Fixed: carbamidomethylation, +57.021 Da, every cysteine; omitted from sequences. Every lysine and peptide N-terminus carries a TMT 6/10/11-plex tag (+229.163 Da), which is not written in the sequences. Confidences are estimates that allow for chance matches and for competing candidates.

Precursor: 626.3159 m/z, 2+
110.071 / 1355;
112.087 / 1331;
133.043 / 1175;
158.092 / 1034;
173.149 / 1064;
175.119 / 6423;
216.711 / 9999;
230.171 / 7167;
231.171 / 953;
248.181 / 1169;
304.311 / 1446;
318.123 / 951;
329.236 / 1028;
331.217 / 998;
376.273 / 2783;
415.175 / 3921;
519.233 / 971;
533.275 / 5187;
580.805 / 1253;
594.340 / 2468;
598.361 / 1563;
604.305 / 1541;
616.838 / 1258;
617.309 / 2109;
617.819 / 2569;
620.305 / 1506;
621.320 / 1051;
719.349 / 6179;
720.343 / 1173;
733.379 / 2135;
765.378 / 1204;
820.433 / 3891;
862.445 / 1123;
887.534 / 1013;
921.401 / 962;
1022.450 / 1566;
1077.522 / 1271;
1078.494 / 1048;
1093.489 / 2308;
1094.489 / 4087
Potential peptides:
- TSDSLSPCR | 99%
Calculated mass: 1250.6128 Da
Precursor error: +3.6 ppm
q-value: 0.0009
Protein: Zinc finger protein 592 (Predicted) (Zfp592, A6JCE7)
Location: 453-461
Residues the ladder does not order: S2-D3, P7-C8
Peak identities: immonium R-17 112.087, immonium C(cam) 133.043, y1-17 158.092, y1 175.119, tag ion 230.171, y2-17 318.123, b1 331.217, y3-17 415.175, y4 519.233, b3 533.275, p-18^2 617.309, b4 620.305, y6 719.349, b5 733.379, b6 820.433, y8 921.401, b8 1077.522

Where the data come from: Origin (species): Rattus norvegicus. Experimental condition: material: adenohypophysis; multiplexed conditions: negative control and GnRH (gonadorelin) treated. Enzymatic digestion was performed using trypsin. Mass spectrometer: Q Exactive HF. Fragmentation method: HCD.